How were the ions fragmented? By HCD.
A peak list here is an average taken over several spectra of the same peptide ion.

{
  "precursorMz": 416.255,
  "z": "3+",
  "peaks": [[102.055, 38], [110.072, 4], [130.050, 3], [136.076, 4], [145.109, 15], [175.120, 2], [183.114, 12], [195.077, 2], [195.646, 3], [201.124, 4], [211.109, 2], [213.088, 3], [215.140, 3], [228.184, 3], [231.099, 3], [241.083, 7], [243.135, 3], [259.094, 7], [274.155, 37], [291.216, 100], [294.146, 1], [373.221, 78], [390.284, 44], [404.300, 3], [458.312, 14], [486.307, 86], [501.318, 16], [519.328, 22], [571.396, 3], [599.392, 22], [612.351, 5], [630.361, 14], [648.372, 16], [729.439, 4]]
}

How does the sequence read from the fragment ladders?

The precursor ion at m/z 416.255 carries charge 3+, so its neutral mass is 1245.743 Da.

Start at 19.018 (water plus a proton) and follow the y series from the C-terminus:
y1 291.216: +272.198 = K(+144.10)
y2 390.284: +99.068 = V
y3 519.328: +129.044 = E
y4 648.372: +129.044 = E
Intact peptide (MH+) less the final y ion: 598.38 = a stretch that the mass alone does not identify

The b ions, taken from the N-terminus, build up from a proton (1.007):
b1 274.155: +273.148 = E with the terminal +144.10
b2 373.221: +99.066 = V
b3 486.307: +113.086 = L/I
b4 599.392: +113.085 = L/I

Sequence matched: [+144.1021]-EVIIEEVK[+144.1021] (theoretical mass 1245.742 Da). Telling L from I takes more than these masses.

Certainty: near certain, 99%
What each peak is: y1+ = 291.216, y2+ = 390.284, y2++ = 195.646, y3+ = 519.328, y4+ = 648.372, b1+ = 274.155, b2+ = 373.221, b3+ = 486.307, b4+ = 599.392, y3-H2O+ = 501.318, y4-H2O+ = 630.361, a3+ = 458.312, a4+ = 571.396, internal IE-CO = 215.140, internal EE-CO = 231.099, internal EE-H2O = 241.083, internal IE = 243.135, internal EE = 259.094, Imm-E = 102.055, intact tag = 145.109